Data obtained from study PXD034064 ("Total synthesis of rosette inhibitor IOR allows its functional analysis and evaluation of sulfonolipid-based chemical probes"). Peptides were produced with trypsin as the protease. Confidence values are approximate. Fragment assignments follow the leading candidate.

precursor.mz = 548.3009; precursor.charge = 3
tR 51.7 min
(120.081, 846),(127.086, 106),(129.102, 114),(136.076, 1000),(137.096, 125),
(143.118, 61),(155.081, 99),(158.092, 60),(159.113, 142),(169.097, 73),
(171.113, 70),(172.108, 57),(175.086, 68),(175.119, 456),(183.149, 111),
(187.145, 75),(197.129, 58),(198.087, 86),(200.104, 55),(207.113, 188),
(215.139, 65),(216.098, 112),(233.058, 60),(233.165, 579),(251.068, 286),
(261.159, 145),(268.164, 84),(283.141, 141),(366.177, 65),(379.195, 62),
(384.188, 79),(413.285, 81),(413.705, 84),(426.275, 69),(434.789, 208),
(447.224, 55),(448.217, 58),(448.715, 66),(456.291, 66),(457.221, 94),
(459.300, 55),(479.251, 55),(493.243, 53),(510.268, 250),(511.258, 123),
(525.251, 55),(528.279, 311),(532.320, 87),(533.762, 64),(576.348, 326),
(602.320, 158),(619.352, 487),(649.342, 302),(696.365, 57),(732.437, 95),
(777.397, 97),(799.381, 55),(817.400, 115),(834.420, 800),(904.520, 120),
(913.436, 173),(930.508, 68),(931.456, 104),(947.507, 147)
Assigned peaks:
y5: 619.35
y1: 175.12
b5: 528.28
b5-H2O: 510.27
y5-NH3: 602.32
int(NPA): 283.14
y6: 732.44
y4: 532.32
int(TNPA): 384.19
y8-NH3: 930.51
y1-NH3: 158.09
b7: 696.37
a2: 172.11
b2: 200.10
Likeliest peptide: QAITNPANTISSVK[+43.0058]R
Confidence: probable
Alternative assignments: n/a
PTMs: carbamylation on K14
Monoisotopic mass: 1641.8798 Da
Precursor error: +0.6 ppm
Bond coverage: 7 of 14
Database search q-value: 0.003